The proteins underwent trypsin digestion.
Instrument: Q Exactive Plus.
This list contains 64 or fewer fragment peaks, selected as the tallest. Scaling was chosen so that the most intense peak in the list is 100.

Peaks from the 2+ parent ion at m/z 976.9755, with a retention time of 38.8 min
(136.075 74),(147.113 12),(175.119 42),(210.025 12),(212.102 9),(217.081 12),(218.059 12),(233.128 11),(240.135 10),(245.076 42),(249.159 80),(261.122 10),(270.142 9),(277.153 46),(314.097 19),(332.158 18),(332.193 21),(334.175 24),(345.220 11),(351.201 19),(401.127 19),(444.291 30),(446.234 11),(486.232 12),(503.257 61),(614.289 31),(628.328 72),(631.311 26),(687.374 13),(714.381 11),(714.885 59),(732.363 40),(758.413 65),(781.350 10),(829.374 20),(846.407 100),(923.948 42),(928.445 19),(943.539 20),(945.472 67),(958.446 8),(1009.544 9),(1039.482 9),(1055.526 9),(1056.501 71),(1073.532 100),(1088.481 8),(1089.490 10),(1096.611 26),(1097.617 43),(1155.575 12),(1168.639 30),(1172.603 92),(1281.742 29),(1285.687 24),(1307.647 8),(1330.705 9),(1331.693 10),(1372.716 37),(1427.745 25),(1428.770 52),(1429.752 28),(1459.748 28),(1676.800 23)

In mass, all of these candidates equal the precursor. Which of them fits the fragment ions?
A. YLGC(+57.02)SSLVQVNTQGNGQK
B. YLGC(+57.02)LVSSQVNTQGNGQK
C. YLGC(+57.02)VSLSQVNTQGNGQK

YLGC(+57.02)SSLVQVNTQGNGQK, option A.

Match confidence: 99%
Fragment annotation:
136.08	immonium Y
147.11	y1
218.06	int(GC(+57.02))
249.16	a2
277.15	b2
332.19	y3
334.18	b3
446.23	y4
486.23	y5-NH3
503.26	y5
614.29	y6-NH3
631.31	y6
732.36	y7
781.35	b7
829.37	y8-NH3
846.41	y8
928.45	y9-NH3
945.47	y9
1055.53	y10-H2O
1056.50	y10-NH3
1073.53	y10
1155.58	y11-NH3
1172.60	y11
1285.69	y12
1372.72	y13
1459.75	y14
1676.80	y16